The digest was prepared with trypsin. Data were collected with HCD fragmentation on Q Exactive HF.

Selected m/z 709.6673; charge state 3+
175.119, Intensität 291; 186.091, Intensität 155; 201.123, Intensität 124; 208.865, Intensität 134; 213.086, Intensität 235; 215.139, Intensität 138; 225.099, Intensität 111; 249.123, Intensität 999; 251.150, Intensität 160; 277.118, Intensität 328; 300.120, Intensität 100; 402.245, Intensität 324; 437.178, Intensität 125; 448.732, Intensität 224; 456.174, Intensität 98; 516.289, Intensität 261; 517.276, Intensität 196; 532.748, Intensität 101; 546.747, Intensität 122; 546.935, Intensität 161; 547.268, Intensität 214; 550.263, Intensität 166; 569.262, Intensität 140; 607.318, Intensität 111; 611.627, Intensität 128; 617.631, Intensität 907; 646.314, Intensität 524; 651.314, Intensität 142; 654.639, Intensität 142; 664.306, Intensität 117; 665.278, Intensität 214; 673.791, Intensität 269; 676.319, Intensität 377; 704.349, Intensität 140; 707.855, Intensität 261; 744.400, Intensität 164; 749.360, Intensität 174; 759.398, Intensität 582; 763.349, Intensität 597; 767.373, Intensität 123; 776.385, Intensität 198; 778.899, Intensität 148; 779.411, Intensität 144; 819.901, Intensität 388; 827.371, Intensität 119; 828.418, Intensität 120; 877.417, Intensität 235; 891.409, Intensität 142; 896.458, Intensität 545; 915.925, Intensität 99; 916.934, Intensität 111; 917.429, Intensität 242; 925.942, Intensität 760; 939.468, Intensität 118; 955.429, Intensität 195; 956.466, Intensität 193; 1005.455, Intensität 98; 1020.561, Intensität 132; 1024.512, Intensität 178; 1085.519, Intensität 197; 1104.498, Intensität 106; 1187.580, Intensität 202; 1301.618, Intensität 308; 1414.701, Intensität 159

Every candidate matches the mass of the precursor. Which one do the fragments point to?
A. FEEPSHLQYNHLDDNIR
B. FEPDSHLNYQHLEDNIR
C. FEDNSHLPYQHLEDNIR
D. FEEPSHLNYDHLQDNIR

FEPDSHLNYQHLEDNIR, option B. Matched b and y ions stand at 5 for A, 18 for B, 11 for C and 5 for D.

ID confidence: very high, 99%
Peaks accounted for:
175.119 y1
402.245 y3
517.276 y4
646.314 y5
759.398 y6
896.458 y7
448.732 y7++
1024.512 y8
1187.580 y9
1301.618 y10
651.314 y10++
1414.701 y11
707.855 y11++
776.385 y12++
819.901 y13++
877.417 y14++
925.942 y15++
617.631 y15+++
277.118 b2
767.373 y12-H2O++
916.934 y15-H2O++
917.429 y15-NH3++
249.123 a2
213.086 internal-PD
225.099 internal-SH
251.150 internal-HL
300.120 internal-PDS
437.178 internal-PDSH
550.263 internal-PDSHL
664.306 internal-PDSHLN